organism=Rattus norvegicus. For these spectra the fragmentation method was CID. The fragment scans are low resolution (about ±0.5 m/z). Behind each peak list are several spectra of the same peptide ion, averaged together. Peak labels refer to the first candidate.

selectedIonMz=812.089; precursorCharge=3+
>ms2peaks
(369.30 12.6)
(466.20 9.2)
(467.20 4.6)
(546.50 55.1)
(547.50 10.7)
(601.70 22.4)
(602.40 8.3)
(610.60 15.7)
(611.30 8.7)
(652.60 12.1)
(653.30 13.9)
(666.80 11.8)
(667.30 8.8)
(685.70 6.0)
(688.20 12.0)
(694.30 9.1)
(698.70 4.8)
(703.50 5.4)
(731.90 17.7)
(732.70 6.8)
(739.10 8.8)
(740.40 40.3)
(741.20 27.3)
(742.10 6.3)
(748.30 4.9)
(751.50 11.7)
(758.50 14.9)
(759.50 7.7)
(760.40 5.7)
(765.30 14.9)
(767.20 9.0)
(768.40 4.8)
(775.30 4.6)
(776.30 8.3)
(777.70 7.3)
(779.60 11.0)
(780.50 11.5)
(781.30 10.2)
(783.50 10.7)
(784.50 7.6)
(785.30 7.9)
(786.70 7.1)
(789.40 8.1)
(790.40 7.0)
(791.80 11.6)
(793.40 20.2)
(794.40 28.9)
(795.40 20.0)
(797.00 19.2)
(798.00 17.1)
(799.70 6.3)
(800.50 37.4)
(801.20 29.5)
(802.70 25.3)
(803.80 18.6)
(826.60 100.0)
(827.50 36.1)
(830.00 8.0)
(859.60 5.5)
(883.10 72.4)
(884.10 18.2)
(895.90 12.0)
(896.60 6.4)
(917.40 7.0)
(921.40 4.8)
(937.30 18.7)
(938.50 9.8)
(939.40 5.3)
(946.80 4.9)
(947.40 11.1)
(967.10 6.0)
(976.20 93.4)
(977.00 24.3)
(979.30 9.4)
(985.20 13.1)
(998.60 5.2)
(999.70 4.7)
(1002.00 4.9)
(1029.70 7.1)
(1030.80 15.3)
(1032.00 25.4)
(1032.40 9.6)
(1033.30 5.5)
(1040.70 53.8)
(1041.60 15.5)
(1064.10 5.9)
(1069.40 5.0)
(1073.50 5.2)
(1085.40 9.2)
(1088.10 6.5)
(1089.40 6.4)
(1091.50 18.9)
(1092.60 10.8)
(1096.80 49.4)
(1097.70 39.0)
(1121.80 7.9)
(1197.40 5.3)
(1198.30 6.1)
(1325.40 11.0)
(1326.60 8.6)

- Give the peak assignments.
  b4-H2O (466.20), y9^2 (546.50), y10^2 (610.60), y5 (611.30), b6-NH3 (653.30), y11^2 (666.80), y18^3 (694.30), y12^2 (740.40), y6 (758.50), y6+i (759.50), b14-H2O^2 (780.50), b7 (783.50), y14^2 (826.60), y15^2 (883.10), y16^2 (947.40), y17^2 (976.20), y18^2 (1040.70), y9-H2O (1073.50), y9 (1091.50), y9+i (1092.60), y19^2 (1096.80)

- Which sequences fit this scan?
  {"QLLEGEIGDFLQPHVFHAVER": "confident, 99%"}

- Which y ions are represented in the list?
  y5, y6, y9, y10, y11, y12, y14, y15, y16, y17, y18 and y19.

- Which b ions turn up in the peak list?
  b7.

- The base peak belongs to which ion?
  At m/z 826.60: y14^2, corresponding to the last 14 residues (GDFLQPHVFHAVER), charge 2+.